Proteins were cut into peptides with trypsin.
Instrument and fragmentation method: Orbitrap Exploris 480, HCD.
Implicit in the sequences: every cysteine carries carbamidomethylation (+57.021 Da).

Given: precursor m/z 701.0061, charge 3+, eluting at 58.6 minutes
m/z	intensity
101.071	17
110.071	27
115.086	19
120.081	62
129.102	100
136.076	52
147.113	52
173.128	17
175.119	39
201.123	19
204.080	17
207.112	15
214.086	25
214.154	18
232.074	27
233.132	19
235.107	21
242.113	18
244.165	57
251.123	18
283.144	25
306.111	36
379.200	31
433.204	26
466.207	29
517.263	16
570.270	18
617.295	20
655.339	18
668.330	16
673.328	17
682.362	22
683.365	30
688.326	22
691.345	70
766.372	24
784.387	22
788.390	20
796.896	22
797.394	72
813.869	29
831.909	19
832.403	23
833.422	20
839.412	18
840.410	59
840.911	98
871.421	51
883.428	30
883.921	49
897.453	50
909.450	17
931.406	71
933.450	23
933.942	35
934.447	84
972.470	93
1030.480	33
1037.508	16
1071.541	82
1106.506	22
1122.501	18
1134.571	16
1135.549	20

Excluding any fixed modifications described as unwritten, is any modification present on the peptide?
No.

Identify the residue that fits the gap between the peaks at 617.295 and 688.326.
The residue matching the gap of 71.031 is alanine (A), residue mass 71.037.

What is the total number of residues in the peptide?
It has 20 residues.

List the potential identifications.
NSKESAAADGVVTSEYITMK, high, 99%

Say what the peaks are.
147.113: y1, 379.200: y3, 655.339: y5, 784.387: y6, 871.421: y7, 972.470: y8, 1071.541: y9, 617.295: b6, 688.326: b7, 931.406: b10, 466.207: b10²⁺, 1030.480: b11, 129.102: y1-H2O, 766.372: y6-H2O, 136.076: imm Y

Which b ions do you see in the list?
b6, b7, b10 and b11.

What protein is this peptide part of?
Uncharacterized protein (DWZ95_11715, A0A3E4KTU7, Bacteroides intestinalis), residues 357 to 376 (not unique: other genes encoding it, 1).

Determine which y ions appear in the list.
y1, y3, y5, y6, y7, y8 and y9.

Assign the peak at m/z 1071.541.
The identity of the m/z 1071.541 peak is y9: the last 9 residues (VTSEYITMK), charge 1+.